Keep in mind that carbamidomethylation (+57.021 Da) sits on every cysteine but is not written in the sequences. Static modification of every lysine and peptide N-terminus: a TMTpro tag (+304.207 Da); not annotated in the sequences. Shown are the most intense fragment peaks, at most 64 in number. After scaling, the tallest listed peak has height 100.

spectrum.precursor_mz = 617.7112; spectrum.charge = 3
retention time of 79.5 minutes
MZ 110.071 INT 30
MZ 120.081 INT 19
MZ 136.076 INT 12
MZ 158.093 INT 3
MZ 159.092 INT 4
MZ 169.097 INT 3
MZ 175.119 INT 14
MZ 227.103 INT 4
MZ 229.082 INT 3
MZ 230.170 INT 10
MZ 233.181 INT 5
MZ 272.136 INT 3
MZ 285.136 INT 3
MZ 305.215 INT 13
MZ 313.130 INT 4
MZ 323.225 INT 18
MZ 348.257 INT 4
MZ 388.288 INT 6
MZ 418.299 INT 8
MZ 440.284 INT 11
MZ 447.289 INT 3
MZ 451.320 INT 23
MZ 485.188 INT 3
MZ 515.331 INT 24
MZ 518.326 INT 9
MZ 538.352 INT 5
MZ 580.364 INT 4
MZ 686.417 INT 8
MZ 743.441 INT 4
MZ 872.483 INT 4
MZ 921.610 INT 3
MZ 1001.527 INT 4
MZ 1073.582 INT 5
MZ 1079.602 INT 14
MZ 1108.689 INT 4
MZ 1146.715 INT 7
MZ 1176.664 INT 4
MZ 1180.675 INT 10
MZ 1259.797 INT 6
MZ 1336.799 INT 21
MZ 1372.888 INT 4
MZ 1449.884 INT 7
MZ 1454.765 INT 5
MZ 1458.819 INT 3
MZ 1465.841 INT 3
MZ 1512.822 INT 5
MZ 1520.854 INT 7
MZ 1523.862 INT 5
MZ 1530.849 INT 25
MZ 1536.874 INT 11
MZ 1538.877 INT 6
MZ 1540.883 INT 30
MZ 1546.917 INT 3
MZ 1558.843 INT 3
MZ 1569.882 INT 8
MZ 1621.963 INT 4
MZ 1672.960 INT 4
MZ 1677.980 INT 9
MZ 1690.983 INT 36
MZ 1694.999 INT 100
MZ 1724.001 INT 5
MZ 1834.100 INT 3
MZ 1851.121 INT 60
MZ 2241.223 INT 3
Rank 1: LKEEIDLLNR (0.90)
Molecular formula: C70[13C]14H145N17[15N]4O24
Matched intensity: 25%
Cleavages seen: 7 of 9
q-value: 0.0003
Measured neutral mass: 1850.112 Da
Assigned peaks:
y1-NH3: 158.093
y1: 175.119
y2-NH3: 272.136
cleaved tag: 305.215
b1: 418.299
y4: 515.331
y6: 743.441
y7: 872.483
y8: 1001.527
b4: 1108.689
b6: 1336.799
b7: 1449.884
precursor: 1851.121

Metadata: The specimen is from Rattus norvegicus. Sample details: material: hippocampus; time: young adult (8 weeks old at start); tmt mix: ethanol gavage and water gavage rats; fraction: 5. Enzymatic digestion was performed using trypsin. The instrument used was Q Exactive HF.